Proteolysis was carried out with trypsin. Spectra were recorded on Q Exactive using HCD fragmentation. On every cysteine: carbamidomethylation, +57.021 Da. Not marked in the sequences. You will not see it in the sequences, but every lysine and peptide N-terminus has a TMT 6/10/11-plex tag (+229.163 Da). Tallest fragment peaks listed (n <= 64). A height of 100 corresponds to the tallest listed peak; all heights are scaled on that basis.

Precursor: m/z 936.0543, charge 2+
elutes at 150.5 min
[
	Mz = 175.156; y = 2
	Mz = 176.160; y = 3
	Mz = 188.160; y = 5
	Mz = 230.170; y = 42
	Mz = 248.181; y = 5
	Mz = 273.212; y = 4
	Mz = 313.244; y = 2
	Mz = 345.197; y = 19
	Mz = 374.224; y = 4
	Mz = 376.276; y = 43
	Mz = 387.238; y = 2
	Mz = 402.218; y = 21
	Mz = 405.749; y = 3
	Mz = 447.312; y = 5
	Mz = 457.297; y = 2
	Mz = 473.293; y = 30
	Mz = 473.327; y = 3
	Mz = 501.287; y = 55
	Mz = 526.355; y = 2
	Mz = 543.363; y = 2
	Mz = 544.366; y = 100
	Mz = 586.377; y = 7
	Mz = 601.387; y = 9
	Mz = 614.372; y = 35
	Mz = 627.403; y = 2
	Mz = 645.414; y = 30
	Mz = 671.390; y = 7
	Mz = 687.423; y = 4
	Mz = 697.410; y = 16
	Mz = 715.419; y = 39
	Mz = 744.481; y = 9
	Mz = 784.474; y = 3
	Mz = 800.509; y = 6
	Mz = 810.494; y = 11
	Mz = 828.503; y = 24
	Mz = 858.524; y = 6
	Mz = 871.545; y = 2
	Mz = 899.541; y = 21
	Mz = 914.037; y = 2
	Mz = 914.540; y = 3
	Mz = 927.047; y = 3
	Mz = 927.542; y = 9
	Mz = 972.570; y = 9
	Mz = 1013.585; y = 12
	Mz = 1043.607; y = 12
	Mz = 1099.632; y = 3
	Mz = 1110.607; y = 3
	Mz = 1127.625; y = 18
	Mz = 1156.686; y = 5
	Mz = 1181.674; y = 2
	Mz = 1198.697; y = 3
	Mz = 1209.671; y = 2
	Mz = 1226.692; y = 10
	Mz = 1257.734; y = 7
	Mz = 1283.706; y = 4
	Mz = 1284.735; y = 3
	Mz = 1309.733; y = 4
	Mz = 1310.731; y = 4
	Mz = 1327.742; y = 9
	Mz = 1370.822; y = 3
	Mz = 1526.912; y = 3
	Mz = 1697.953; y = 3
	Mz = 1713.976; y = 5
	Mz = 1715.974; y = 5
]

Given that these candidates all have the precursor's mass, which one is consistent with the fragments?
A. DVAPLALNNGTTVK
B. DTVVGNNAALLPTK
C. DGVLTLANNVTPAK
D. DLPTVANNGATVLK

C, namely DGVLTLANNVTPAK.

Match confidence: high
Fragment matches: 230.17 tag ion, 345.20 b1, 374.22 a2, 376.28 y1, 402.22 b2, 447.31 y2, 473.29 a3, 501.29 b3, 526.36 y3-18, 544.37 y3, 586.38 a4, 614.37 b4, 627.40 y4-18, 645.41 y4, 687.42 a5, 697.41 b5-18, 715.42 b5, 744.48 y5, 800.51 a6, 810.49 b6-18, 828.50 b6, 858.52 y6, 871.55 a7, 899.54 b7, 927.05 parent-18^2, 927.54 parent-17^2, 972.57 y7, 1013.59 b8, 1043.61 y8, 1099.63 a9, 1110.61 b9-17, 1127.63 b9, 1156.69 y9, 1198.70 a10, 1209.67 b10-17, 1226.69 b10, 1257.73 y10, 1309.73 b11-18, 1310.73 b11-18 13C, 1327.74 b11, 1370.82 y11, 1526.91 y13